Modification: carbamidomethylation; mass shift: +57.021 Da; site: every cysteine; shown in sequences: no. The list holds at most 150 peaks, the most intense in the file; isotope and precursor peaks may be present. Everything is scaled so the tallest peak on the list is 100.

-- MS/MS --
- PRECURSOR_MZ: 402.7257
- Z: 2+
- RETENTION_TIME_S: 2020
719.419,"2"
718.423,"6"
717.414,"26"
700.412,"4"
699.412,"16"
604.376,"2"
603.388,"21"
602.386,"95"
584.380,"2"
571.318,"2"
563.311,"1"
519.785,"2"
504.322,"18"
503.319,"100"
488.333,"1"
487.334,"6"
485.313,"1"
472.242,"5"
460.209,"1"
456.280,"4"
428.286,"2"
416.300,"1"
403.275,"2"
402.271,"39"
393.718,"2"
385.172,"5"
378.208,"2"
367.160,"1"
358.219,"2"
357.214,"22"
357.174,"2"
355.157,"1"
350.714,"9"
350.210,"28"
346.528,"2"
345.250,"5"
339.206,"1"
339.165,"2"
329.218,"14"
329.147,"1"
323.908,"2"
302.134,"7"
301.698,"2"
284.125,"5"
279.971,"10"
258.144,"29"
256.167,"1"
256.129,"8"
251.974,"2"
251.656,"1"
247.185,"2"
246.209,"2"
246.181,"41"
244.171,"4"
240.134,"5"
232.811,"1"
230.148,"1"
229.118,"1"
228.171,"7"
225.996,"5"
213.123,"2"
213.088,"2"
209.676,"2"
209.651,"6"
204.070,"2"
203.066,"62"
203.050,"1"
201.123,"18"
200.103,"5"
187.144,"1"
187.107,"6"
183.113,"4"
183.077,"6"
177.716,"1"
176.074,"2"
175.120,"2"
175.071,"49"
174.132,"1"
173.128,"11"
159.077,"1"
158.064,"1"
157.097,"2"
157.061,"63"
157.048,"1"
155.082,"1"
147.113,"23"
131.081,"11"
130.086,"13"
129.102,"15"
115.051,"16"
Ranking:
  SDVTGVVK, high
Formula: C34H61N9O13
Monoisotopic mass: 803.4389 Da
Error: -2.5 ppm
Intensity explained: 67%
Backbone bonds with an ion: 6 of 7
Observed mass: 803.437 Da
Order taken from the database: T4-G5
Annotated peaks: [(147.113, "y1"), (246.181, "y2"), (345.250, "y3"), (503.319, "y5"), (602.386, "y6"), (301.698, "y6++"), (717.414, "y7"), (203.066, "b2"), (302.134, "b3"), (129.102, "y1-H2O"), (130.086, "y1-NH3"), (228.171, "y2-H2O"), (485.313, "y5-H2O"), (584.380, "y6-H2O"), (284.125, "b3-H2O"), (385.172, "b4-H2O"), (175.071, "a2"), (393.718, "parent-H2O++"), (131.081, "internal TG-CO"), (157.097, "internal GV"), (159.077, "internal TG"), (173.128, "internal VT-CO"), (183.113, "internal VT-H2O"), (201.123, "internal VT"), (240.134, "internal VTG-H2O"), (256.167, "internal GVV"), (258.144, "internal VTG"), (357.214, "internal VTGV"), (174.132, "internal VT-CO iso1"), (176.074, "a2 iso1"), (204.070, "b2 iso1"), (247.185, "y2 iso1"), (358.219, "internal VTGV iso1"), (504.322, "y5 iso1"), (603.388, "y6 iso1"), (718.423, "y7 iso1")]

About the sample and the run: Conditions of this sample: organism: Liquorilactobacillus hordei; strain: TMW 1.1822; material: whole culture cells; treatment: none (single culture); time: 10 hour; medium: water kefir medium. Enzyme: trypsin. Note that the data were acquired on Q Exactive HF with HCD fragmentation.